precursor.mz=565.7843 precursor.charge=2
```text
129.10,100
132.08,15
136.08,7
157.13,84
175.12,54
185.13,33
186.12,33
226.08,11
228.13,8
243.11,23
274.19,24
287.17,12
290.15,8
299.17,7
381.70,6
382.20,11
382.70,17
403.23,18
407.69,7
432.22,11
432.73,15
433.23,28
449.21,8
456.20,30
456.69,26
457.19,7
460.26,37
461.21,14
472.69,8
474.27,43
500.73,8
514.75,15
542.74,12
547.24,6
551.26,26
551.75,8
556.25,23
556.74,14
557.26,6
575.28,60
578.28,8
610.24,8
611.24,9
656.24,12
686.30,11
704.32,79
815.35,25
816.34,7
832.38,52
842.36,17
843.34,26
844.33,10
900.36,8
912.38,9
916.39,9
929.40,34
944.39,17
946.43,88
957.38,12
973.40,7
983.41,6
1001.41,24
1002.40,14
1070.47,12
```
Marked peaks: y1 (175.12), y2 (274.19), y3 (403.23), y4 (460.26), y5 (575.28), y6 (704.32), y7 (832.38), y8 (946.43), b2 (185.13), b3 (299.17), y7-NH3 (815.35), y7-H2O²⁺ (407.69), y8-NH3 (929.40), a2 (157.13), parent-NH3²⁺ (557.26), internal-LN (228.13), internal-NQ (243.11)
Ranked matches:
1. ALNQEDGEVR - 90%
PTMs: none
Chemical formula: C45H75N15O19
Calculated mass: 1129.5364 Da
Mass error: +15.6 ppm
Bond coverage: 8 of 9
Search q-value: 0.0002
From protein: DNA-directed RNA polymerase (DEACI_0314, A0A8S0XUS4)
Location: 290-299
Taxon: Acididesulfobacillus acetoxydans
Precursor neutral mass: 1129.554 Da
Residues the ladder does not order: A1-L2

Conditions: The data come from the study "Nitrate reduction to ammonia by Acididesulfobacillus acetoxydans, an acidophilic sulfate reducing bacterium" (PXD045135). Sample source (organism): Acididesulfobacillus acetoxydans. Sample conditions: strain: DSM 29876; material: cells; medium: anoxic basal medium with glycerol and yeast extract; time: mid-exponential phase; treatment: nitrate as electron acceptor (20 mM nitrate). Enzyme used for proteolysis: trypsin. Acquired on Orbitrap Exploris 480 with HCD.